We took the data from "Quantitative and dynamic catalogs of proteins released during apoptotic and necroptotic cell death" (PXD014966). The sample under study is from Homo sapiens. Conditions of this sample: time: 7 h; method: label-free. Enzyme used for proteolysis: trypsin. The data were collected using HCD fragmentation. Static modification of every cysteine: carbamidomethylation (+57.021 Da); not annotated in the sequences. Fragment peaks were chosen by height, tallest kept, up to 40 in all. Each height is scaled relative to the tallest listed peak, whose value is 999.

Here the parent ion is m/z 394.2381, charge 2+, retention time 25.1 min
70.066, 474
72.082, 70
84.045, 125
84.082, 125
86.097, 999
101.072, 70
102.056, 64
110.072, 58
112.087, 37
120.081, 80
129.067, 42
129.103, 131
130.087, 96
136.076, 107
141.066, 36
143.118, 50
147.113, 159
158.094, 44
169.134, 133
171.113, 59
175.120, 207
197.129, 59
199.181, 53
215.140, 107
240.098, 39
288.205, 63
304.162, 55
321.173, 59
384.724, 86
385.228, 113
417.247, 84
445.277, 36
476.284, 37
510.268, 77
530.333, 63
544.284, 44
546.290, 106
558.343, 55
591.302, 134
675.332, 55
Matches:
1. TVGAQALK [70%]
2. something unlisted [30%]
Precursor neutral mass: 786.462 Da
Fragment assignments:
ion	m/z
y1	147.113
y5	530.333
y1-H2O	129.103
y1-NH3	130.087
b6-H2O	510.268
precursor-H2O^2	385.228
Imm-V	72.082
Imm-Q-NH3	84.045
Imm-K-NH3	84.082
Imm-L/I	86.097
Imm-Q	101.072